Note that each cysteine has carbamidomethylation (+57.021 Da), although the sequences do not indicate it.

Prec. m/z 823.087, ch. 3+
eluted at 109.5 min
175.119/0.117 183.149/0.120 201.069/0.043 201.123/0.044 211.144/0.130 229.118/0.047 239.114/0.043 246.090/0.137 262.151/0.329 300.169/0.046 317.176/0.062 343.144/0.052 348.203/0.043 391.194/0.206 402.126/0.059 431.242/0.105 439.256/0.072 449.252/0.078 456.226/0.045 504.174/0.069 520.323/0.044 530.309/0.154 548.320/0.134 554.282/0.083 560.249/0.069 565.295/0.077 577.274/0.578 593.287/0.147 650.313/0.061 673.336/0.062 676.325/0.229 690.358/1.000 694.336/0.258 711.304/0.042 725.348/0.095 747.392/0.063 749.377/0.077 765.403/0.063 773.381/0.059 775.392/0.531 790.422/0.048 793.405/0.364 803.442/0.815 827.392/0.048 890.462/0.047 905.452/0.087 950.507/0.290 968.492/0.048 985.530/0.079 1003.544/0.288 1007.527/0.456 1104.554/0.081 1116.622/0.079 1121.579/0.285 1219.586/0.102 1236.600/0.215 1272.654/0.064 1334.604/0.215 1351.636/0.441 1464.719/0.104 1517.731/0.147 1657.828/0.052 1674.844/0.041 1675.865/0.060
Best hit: MNPLHTVPLIDDNGFILWESR
Confidence: very high, 99%
Formula: C112H171N29O32S | Calculated mass: 2466.2366 Da | Explained intensity: 87% | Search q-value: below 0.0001 | Protein match: GST N-terminal domain-containing protein (g.30810, A0A1B6FNF3) | Location: 58-78 | Precursor neutral mass: 2466.239 Da
Assigned peaks: 175.119 y1, 262.151 y2, 391.194 y3, 577.274 y4, 690.358 y5, 803.442 y6, 950.507 y7, 1007.527 y8, 1121.579 y9, 1236.600 y10, 1351.636 y11, 676.325 y11++, 1464.719 y12, 1674.844 y14, 246.090 b2, 343.144 b3, 456.226 b4, 593.287 b5, 694.336 b6, 793.405 b7, 890.462 b8, 1003.544 b9, 1116.622 b10, 1517.731 b14, 560.249 y4-NH3, 673.336 y5-NH3, 1104.554 y9-NH3, 1219.586 y10-NH3, 1334.604 y11-NH3, 1657.828 y14-NH3, 775.392 b7-H2O, 985.530 b9-H2O, 565.295 a5, 183.149 internal-PL-CO, 201.123 internal-TV, 211.144 internal-PL, 229.118 internal-ID, 239.114 internal-HT, 300.169 internal-LW, 348.203 internal-PLH, 402.126 internal-DDNG, 439.256 internal-PLID, 449.252 internal-PLHT, 548.320 internal-PLHTV, 554.282 internal-PLIDD

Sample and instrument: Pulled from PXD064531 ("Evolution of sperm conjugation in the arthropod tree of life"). Sample details: organism: Cuerna striata; material: spermatostyles (pooled from several males); extract: SDS-PAGE gel slice, in-gel tryptic digest; fraction: gel slice 4. Proteins were digested with trypsin. The mass spectrometer used for acquisition was Orbitrap Fusion Lumos.